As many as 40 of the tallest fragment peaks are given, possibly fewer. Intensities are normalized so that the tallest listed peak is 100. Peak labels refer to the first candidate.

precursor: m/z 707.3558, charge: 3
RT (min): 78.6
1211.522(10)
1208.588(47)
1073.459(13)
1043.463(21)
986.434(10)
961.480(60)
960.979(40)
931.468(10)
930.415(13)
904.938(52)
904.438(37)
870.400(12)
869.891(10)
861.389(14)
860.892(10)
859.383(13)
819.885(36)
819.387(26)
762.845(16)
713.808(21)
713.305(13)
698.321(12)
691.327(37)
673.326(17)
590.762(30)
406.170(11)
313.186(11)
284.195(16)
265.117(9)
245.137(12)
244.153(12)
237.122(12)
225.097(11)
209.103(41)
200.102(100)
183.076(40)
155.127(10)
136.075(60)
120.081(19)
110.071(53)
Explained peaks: {"200.102": "b2", "136.075": "Imm-Y", "961.480": "b19-NH3++", "110.071": "Imm-H", "904.938": "y17++ isotope", "209.103": "int(AH)", "183.076": "b2-NH3", "960.979": "y18++", "904.438": "y17++", "819.885": "y15++ isotope", "819.387": "y15++", "713.808": "y13++ isotope", "284.195": "int(LGI)", "762.845": "y14++", "713.305": "y13++", "1073.459": "y10", "225.097": "int(HS)", "406.170": "y3", "313.186": "b3", "986.434": "y9"}
Shortlist:
* AQLGILVSQHSGVEAHSHSY [90%]
Elemental formula: C92H142N28O30; Theoretical neutral mass: 2119.0447 Da; Precursor mass error: +0.4 ppm; Cleavages seen: 8 of 19; Source protein: Extended synaptotagmin-1 (ESYT1, Q9BSJ8); Position in protein: 908-927; Species: Homo sapiens; Neutral mass: 2119.046 Da; Stretches of unproven order: A1-Q2, G4-I5, S8-H10, G12-S17, H18-Y20

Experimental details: Origin (species): Homo sapiens. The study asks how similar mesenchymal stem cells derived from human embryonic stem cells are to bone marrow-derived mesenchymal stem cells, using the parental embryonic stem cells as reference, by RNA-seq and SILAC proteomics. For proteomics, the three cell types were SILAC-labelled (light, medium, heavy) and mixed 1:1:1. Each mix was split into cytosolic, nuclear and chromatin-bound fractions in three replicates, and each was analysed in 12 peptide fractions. Experimental condition: material: cultured cells; method: SILAC triplex (light, medium, heavy), Q Exactive HCD DDA; mixed cell types: embryonic stem cells, embryonic stem cell-derived MSC, bone marrow-derived MSC; extract: chromatin-bound protein fraction; fraction: 8. Peptides were fragmented with HCD.